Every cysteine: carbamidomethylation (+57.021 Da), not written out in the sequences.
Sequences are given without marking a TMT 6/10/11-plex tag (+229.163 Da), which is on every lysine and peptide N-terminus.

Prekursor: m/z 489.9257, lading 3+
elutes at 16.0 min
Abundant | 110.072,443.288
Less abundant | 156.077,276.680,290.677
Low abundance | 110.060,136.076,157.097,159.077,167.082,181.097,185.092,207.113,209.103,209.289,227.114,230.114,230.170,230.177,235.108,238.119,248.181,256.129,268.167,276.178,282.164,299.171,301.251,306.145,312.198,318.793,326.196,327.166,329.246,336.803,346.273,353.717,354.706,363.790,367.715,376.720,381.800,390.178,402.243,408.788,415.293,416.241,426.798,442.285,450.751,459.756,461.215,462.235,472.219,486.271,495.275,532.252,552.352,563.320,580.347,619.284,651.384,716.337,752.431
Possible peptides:
* VNHATPSAAYAH, high, 99%
Modified residues: only the fixed ones | Formula: C62[13C]4H99N18[15N]O19 | Calculated mass: 1466.7469 Da | Bond coverage: 10 of 11 | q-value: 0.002 | From protein: Alkaline phosphatase, tissue-nonspecific isozyme (ALPL, P05186) | Residues: 169-180 | Species: Homo sapiens | Order not shown by the fragments: V1-N2
Peaks accounted for: Imm-H = 110.072; Imm-Y = 136.076; y1 = 156.077; int. PS-CO = 157.097; int. SA = 159.077; int. PS-H2O = 167.082; int. PS = 185.092; int. AY-CO = 207.113; y2-H2O = 209.103; y2 = 227.114; int. SAA = 230.114; cleaved tag = 230.170; int. AY = 235.108; int. PSA-H2O = 238.119; int. PSA = 256.129; b3-NH3²⁺ = 282.164; b3²⁺ = 290.677; int. AAY = 306.145; b4²⁺ = 326.196; int. PSAA = 327.166; b5-H2O²⁺ = 367.715; b5²⁺ = 376.720; y3 = 390.178; a2 = 415.293; b6-H2O²⁺ = 416.241; b2 = 443.288; b7-H2O²⁺ = 459.756; y4 = 461.215; b8-H2O²⁺ = 495.275; y5 = 532.252; a3 = 552.352; b3-NH3 = 563.320; b3 = 580.347; y6 = 619.284; b4 = 651.384; y7 = 716.337; b5 = 752.431

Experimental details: The sample under study is from Homo sapiens. Sample conditions: run type: fraction series; material: cells; fraction: 8. The protease here was trypsin. The fragmentation method was HCD, and the measurements were made on Q Exactive HF.